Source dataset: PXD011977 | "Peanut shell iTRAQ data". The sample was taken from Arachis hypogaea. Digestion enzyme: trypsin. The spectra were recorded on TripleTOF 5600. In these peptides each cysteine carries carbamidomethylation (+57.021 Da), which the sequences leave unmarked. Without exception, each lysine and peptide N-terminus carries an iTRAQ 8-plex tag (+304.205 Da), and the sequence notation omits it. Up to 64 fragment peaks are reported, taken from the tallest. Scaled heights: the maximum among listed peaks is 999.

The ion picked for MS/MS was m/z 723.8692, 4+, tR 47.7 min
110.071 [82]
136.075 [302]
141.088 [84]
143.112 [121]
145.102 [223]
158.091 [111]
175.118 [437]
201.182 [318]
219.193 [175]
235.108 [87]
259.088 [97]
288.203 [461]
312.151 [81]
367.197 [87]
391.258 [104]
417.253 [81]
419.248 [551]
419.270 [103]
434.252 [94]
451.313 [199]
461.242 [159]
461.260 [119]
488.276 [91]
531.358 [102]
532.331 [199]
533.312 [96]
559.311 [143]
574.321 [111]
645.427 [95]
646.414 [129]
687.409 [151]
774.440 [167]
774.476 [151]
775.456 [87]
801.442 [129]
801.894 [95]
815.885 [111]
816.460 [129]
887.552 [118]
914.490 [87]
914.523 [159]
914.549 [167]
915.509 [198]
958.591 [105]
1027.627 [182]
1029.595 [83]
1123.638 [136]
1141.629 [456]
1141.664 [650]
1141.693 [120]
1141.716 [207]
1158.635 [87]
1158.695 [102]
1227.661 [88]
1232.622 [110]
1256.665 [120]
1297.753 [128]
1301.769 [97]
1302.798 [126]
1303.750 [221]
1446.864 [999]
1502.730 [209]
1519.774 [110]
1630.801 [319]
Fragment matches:
175.118,y1
461.242,y5
574.321,y6
687.409,y7
816.460,y8
915.509,y9
434.252,b1
533.312,b2
646.414,b3
775.456,b4
1256.665,b9
1502.730,b11
1630.801,b12
815.885,b12 2+
158.091,y1-NH3
110.071,Imm-H
136.075,Imm-Y
Proposed peptides:
1. EVIEHSGLSMDQIYAVELIGGATR, probability 0.99
Modified residues: only the fixed ones; Theoretical neutral mass: 2891.5006 Da; Mass error: -18.3 ppm; Cleavages seen: 13 of 23; Precursor neutral mass: 2891.448 Da